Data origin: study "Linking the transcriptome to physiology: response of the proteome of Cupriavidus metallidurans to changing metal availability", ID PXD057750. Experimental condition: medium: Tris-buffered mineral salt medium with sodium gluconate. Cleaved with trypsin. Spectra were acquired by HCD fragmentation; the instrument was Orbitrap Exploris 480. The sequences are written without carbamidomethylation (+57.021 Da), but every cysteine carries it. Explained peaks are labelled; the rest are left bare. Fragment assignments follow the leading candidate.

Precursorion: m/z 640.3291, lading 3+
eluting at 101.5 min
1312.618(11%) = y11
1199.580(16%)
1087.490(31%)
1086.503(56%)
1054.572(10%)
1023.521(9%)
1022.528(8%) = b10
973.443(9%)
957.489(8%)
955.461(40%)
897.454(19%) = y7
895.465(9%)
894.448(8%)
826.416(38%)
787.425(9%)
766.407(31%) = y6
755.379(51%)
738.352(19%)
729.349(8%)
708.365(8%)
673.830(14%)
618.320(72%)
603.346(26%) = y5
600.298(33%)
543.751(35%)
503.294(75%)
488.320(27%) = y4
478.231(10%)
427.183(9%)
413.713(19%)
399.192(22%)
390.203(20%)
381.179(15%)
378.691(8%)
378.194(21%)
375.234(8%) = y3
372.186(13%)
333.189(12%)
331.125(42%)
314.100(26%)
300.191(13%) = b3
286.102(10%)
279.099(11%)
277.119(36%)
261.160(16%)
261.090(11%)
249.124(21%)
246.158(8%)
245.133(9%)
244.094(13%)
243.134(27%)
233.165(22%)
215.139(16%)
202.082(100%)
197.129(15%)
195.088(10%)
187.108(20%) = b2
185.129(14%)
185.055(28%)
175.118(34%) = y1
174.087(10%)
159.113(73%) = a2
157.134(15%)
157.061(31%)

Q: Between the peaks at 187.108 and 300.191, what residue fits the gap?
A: The residue mass of leucine or isoleucine (L/I) is 113.084, which matches the gap of 113.083.

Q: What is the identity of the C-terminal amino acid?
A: Residue: arginine (R).

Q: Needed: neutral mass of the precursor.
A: With 1.00728 as the proton mass, (m/z − 1.00728) × 3 = 1917.965 Da.

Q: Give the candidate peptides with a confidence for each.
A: SVLLGHSAEQMYDLVTR
How sure: firm
Next best: -